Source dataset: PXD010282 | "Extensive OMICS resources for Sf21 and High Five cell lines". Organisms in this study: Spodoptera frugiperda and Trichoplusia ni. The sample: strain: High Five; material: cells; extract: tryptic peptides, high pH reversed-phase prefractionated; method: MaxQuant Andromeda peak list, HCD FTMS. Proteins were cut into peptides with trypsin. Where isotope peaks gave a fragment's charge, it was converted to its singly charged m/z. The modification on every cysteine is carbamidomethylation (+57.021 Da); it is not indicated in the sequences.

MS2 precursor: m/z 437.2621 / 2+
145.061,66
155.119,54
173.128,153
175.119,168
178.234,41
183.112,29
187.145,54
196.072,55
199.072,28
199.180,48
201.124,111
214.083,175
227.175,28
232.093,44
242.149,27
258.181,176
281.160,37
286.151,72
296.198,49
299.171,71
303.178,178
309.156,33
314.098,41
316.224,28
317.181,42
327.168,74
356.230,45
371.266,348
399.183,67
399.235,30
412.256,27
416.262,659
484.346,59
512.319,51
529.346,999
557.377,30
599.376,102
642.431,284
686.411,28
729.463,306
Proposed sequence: GSSLLLQR
ID confidence: secure, 99%
Elemental formula: C37H68N12O12 | Intensity explained: 72% | Bond coverage: 6 of 7 | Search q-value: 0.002 | Taxon: Trichoplusia ni | Neutral mass: 872.510 Da
Interpreted peaks:
145.061  b2
173.128  internal SL-28
175.119  y1
183.112  internal SL-18
199.180  internal LL-28
201.124  internal SL
214.083  b3-18
227.175  internal LL
232.093  b3
242.149  internal LQ
286.151  y2-17
303.178  y2
327.168  b4-18
356.230  y6-18^2
399.235  y3-17
416.262  y3
512.319  y4-17
529.346  y4
642.431  y5
729.463  y6